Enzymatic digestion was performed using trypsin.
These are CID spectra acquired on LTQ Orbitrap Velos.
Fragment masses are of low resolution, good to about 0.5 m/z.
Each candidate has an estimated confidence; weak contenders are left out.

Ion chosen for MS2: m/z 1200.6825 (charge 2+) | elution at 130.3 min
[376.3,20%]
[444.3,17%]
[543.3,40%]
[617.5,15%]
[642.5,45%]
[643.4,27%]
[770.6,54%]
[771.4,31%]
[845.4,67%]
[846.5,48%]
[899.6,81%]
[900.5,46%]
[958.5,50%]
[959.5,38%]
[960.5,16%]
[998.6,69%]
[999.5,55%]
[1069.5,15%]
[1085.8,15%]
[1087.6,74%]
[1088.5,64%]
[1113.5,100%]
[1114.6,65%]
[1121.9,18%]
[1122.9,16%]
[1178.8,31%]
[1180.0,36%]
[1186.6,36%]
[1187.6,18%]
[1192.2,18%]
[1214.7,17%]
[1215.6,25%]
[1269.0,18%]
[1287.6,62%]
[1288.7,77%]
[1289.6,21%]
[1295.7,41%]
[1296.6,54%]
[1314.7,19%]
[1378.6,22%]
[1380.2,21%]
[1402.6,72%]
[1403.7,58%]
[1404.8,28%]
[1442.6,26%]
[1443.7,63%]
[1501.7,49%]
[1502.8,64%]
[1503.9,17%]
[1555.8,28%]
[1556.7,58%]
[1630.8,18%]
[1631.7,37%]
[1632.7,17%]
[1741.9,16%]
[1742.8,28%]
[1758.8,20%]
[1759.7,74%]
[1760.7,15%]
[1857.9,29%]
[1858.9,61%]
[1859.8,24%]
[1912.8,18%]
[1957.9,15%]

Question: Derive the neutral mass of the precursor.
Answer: 2399.350 Da, i.e. (m/z − 1.00728) × 2.

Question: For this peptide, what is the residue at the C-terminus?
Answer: Lysine [K].

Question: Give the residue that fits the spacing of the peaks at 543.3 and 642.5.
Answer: Gap of 99.2 observed, consistent with residue mass 99.1 for valine (V).

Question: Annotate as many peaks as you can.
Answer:
y1+ +K[+229.1629] 376.3
y4+ +GAL 617.5
y5+ +C[+125.0477] 845.4
y6+ +I 958.5
y7+ +E 1087.6
y8+ +V 1186.6
y9+ +T 1287.6
y10+ +D 1402.6
y11+ +V 1501.7
y12+ +E 1630.8
y13+ +Q 1758.8
y14+ +V 1857.9
b2+ +[+229.1629]-IT 444.3
b3+ +V 543.3
b4+ +V 642.5
b5+ +Q 770.6
b6+ +E 899.6
b7+ +V 998.6
b8+ +D 1113.5
b9+ +T 1214.7
b11+ +VE 1442.6
b12+ +I 1555.8
y7-H2O+ 1069.5
y13-NH3+ 1741.9
b10-H2O+ 1295.7
b5+ M+1 771.4
b6+ M+1 900.5
y6+ M+1 959.5
b7+ M+1 999.5
y7+ M+1 1088.5
b8+ M+1 1114.6
y8+ M+1 1187.6
y10+ M+1 1403.7

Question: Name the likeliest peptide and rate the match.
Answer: [+229.1629]-ITVVQEVDTVEIC[+125.0477]GALK[+229.1629]
Conf.: 99%

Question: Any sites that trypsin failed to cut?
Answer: No site was missed.

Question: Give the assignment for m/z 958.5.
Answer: m/z 958.5 is y6+: the last 6 residues (ICGALK), charge 1+.